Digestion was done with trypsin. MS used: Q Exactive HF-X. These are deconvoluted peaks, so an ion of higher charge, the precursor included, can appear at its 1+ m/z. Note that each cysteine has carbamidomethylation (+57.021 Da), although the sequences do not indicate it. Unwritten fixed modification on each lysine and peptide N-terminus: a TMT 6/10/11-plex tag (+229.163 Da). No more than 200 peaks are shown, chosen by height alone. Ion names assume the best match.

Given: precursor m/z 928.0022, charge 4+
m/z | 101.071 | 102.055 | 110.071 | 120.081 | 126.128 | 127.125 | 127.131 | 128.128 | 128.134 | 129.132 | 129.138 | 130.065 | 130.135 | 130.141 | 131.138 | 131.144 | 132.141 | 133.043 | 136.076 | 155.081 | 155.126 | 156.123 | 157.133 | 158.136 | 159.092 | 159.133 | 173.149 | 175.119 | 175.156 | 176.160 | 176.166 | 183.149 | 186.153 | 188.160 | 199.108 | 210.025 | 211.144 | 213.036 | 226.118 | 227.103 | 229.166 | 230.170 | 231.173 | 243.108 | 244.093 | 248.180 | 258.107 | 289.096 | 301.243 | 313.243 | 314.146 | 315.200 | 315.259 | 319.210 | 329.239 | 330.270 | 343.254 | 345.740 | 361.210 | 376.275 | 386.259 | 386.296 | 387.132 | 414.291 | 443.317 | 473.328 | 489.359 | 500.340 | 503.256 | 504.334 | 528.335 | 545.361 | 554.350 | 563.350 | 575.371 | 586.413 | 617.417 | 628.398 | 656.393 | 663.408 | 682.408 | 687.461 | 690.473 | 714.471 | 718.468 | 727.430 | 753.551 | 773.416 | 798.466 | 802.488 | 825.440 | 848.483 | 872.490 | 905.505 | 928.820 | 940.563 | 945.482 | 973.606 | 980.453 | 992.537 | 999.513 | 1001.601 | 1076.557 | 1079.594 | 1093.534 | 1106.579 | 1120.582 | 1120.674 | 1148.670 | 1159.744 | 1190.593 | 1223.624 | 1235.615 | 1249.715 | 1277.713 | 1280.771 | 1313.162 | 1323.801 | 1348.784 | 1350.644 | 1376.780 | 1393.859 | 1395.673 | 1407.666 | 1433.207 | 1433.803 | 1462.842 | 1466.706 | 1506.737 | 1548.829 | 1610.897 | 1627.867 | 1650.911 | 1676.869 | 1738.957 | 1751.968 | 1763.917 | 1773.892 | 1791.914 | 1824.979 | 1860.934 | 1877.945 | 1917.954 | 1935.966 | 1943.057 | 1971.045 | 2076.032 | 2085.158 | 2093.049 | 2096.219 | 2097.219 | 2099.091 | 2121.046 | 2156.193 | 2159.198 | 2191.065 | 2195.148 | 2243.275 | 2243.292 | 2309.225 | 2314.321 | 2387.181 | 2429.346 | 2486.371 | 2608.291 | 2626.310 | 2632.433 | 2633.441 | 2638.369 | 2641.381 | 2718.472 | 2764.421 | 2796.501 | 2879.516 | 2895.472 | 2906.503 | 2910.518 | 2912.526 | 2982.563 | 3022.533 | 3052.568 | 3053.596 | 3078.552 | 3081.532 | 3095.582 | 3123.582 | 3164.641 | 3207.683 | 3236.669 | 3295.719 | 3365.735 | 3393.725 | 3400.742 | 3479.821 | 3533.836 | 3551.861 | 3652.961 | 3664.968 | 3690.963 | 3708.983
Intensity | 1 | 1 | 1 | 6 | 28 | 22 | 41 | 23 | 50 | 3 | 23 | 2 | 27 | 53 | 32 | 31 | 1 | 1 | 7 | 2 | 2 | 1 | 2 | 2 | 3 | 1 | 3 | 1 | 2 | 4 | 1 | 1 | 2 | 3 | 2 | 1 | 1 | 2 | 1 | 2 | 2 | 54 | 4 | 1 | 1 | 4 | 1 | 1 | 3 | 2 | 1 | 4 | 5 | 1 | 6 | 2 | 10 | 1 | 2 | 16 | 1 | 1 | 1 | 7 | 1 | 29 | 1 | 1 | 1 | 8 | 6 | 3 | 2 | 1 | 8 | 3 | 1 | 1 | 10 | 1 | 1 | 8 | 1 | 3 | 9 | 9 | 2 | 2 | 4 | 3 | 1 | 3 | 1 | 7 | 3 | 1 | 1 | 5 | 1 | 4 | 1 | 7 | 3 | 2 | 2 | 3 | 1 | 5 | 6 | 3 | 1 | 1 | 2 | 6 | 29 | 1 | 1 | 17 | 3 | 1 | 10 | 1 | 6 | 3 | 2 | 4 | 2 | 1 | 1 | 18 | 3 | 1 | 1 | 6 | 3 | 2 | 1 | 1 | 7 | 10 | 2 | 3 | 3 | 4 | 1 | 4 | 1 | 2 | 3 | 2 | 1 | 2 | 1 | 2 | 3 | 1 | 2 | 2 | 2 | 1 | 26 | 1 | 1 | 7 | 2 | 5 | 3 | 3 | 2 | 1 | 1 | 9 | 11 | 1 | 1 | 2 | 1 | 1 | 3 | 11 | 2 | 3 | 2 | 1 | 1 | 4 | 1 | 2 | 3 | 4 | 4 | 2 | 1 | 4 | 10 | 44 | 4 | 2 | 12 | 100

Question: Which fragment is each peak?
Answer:
immonium Q	101.071
immonium F	120.081
tag reporter	126.128
tag reporter	127.125
tag reporter	127.131
tag reporter	128.128
tag reporter	128.134
tag reporter	129.132
tag reporter	129.138
tag reporter	130.135
tag reporter	130.141
tag reporter	131.138
tag reporter	131.144
tag reporter iso1	132.141
immonium C(cam)	133.043
immonium Y	136.076
tag ion	230.170
tag ion iso1	231.173
int(GDA)	244.093
int(AAD)	258.107
int(ANQ)	314.146
a1	315.259
b1	343.254
y1	376.275
a2	386.296
b2	414.291
y2	473.328
a3	500.340
b3	528.335
y3	586.413
a4	628.398
b4	656.393
y4	687.461
b5	727.430
b6	798.466
y5	802.488
b8	1076.557
y6	1159.744
b9	1223.624
b11	1395.673
b12	1466.706
y9	1610.897
y10	1738.957
b14	1971.045
y11	2096.219
y11 iso1	2097.219
b15	2099.091
y12	2243.275
y13	2314.321
b17	2387.181
y14	2429.346
y15	2486.371
y17	2796.501
y19	2982.563
b20	3022.533
a21	3095.582
b21	3123.582
y21-NH3	3164.641
b22	3236.669
y22	3295.719
prec	3708.983

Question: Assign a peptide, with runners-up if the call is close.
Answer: LANQAADYFGDAFKQCQYKDTLPK, secure, 99%